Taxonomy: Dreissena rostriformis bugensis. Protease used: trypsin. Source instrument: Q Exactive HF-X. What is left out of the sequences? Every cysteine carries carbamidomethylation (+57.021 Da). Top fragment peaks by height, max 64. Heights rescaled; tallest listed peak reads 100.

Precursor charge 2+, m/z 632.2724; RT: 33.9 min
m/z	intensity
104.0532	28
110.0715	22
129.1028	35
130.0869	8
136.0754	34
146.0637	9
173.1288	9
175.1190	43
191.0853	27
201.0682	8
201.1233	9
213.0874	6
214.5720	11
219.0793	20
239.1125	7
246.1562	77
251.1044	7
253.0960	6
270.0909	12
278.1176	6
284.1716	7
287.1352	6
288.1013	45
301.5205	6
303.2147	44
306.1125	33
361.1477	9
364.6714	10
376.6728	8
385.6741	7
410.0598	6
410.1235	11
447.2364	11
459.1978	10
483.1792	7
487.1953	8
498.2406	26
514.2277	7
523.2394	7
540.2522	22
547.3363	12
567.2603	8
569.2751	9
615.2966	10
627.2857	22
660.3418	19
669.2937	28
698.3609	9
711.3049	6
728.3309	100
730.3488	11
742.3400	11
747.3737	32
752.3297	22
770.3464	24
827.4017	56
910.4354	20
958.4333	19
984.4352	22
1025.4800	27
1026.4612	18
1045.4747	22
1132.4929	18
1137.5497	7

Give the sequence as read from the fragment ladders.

The precursor has m/z 632.2724 and charge 2+, which gives a neutral mass of 1262.530 Da.

y-ion series, C-terminus onward, starting at 19.018 (water plus a proton):
y1 175.1190: +156.1012 = R
y2 246.1562: +71.0372 = A
y4 498.2406: +252.0844 = a gap that could be D + H
y5 627.2857: +129.0451 = E
y6 728.3309: +101.0452 = T
y7 827.4017: +99.0708 = V
y8 958.4333: +131.0316 = M
y9 1045.4747: +87.0414 = S
y10 1132.4929: +87.0182 = S
Step from the final y ion to the whole peptide (MH+): 131.04 = M

Start at 1.007 (a proton) and follow the b series from the N-terminus:
b2 219.0793: +218.0720 = a gap that could be A + M(+15.99), or M + S
b3 306.1125: +87.0332 = S

Reading, N- to C-terminus: MSSMVTE[gap 252.0844]AR (unresolved stretches are given as masses).

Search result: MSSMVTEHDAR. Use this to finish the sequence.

- HD: calculated 252.086, observed 252.0844
The peptide's calculated mass is 1262.538 Da.

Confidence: 90%
Peak identities:
728.3309 y6
246.1562 y2
827.4017 y7
288.1013 b3-H2O
175.1190 y1
306.1125 b3
104.0532 Imm-M
191.0853 a2
498.2406 y4
110.0715 Imm-H
627.2857 y5
1045.4747 y9
219.0793 b2
958.4333 y8
1132.4929 y10
364.6714 y6^2
201.1233 int(VT)
173.1288 int(VT-CO)
201.0682 b2-H2O
523.2394 y9^2
514.2277 y9-H2O^2
711.3049 y6-NH3
278.1176 a3